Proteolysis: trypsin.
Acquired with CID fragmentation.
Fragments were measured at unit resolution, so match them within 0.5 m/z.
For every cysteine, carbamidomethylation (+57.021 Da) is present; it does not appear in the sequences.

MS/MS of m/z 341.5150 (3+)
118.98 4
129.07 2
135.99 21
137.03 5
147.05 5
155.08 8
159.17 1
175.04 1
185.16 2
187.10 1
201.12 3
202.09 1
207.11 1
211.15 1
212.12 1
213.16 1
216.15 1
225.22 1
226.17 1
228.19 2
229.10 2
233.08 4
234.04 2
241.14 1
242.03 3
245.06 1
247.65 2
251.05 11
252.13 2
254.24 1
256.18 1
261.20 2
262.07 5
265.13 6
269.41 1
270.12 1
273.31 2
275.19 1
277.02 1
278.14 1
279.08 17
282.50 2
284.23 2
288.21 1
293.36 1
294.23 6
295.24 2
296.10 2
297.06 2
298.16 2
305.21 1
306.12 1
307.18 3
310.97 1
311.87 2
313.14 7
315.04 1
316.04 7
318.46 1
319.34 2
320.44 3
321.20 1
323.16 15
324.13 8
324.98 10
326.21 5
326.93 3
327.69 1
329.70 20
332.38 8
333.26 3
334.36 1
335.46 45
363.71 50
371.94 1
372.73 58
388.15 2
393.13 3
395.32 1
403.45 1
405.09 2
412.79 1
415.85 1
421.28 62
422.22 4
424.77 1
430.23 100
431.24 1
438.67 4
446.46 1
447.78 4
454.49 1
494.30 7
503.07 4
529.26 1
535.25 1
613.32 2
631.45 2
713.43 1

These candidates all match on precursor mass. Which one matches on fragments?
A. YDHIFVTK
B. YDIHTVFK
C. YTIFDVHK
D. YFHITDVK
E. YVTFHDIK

Choice B, YDIHTVFK.

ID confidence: 0.99
Fragment matches: 135.99 = immonium Y, 147.05 = y1, 251.05 = a2, 265.13 = b4^2, 279.08 = b2, 294.23 = y2, 335.46 = parent-H2O^3, 363.71 = y6-H2O^2, 372.73 = y6^2, 393.13 = y3, 421.28 = y7-H2O^2, 430.23 = y7^2, 438.67 = b7^2, 494.30 = y4